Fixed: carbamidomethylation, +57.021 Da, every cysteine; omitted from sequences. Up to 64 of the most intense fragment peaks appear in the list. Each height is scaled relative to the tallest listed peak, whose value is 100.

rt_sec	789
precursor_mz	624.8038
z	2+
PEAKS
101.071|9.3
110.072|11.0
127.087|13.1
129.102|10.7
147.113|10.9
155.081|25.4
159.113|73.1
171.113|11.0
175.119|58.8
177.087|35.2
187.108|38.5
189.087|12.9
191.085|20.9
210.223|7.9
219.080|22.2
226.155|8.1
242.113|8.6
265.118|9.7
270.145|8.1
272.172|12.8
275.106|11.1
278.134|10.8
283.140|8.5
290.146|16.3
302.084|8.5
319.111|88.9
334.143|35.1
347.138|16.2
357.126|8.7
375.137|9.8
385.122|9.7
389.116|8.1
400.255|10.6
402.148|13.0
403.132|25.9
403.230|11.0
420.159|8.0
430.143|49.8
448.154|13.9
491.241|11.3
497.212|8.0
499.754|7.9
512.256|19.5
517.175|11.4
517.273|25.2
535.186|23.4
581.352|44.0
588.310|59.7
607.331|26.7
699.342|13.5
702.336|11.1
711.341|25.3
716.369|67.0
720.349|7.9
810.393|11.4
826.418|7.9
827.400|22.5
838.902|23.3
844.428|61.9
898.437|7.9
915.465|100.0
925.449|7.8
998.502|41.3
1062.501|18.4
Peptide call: SVM[+15.9949]AQQANIDR
Confidence: 99%
Modified residues: oxidation on M3 | Precursor error: +0.2 ppm | Matched intensity: 51% | Cleavages seen: 9 of 10 | Residues whose order the peaks leave open: S1-V2
What each peak is: 101.07 [immonium Q]; 159.11 [a2]; 175.12 [y1]; 187.11 [b2]; 191.09 [int M[+15.9949]A-28]; 219.08 [int M[+15.9949]A]; 270.15 [b3-64]; 290.15 [y2]; 334.14 [b3]; 347.14 [int M[+15.9949]AQ]; 403.23 [y3]; 517.27 [y4]; 588.31 [y5]; 699.34 [y6-17]; 716.37 [y6]; 826.42 [y7-18]; 827.40 [y7-17]; 844.43 [y7]; 898.44 [y8-17]; 915.47 [y8]; 998.50 [y9-64]; 1062.50 [y9]

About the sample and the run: The sample analysed here came from Homo sapiens. Conditions of this sample: material: T lymphocyte nuclei; silac mix: resting vs IL-2 stimulated 5 min. Digestion of the proteins employed trypsin. The fragmentation method was HCD.